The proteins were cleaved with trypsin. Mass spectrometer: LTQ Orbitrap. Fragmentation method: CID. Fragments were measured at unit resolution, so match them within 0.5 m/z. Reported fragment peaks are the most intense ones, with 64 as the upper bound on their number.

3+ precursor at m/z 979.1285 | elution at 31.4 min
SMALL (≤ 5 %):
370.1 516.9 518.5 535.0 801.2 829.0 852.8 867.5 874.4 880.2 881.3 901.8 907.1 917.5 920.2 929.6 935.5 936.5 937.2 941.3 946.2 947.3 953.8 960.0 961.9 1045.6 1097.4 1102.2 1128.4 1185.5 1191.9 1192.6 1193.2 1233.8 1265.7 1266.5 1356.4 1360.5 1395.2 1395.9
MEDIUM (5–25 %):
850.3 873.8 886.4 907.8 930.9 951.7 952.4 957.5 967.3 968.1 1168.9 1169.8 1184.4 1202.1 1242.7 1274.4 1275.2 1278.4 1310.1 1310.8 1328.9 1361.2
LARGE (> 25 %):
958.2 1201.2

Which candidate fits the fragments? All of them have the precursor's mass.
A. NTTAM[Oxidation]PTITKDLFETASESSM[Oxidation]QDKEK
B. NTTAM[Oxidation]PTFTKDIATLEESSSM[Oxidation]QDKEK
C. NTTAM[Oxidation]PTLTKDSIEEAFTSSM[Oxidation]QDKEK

NTTAM[Oxidation]PTITKDLFETASESSM[Oxidation]QDKEK, choice A. Totals of matched b and y ions: 18 for A, 13 for B and 14 for C.

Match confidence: secure
Fragment annotation: 1184.4 y10 | 1356.4 y12 | 930.9 y16^2+ | 1045.6 y18^2+ | 1102.2 y19^2+ | 1201.2 y21^2+ | 1274.4 y22^2+ | 1310.1 y23^2+ | 907.8 y24^3+ | 1395.2 b25^2+ | 1185.5 y10 M+1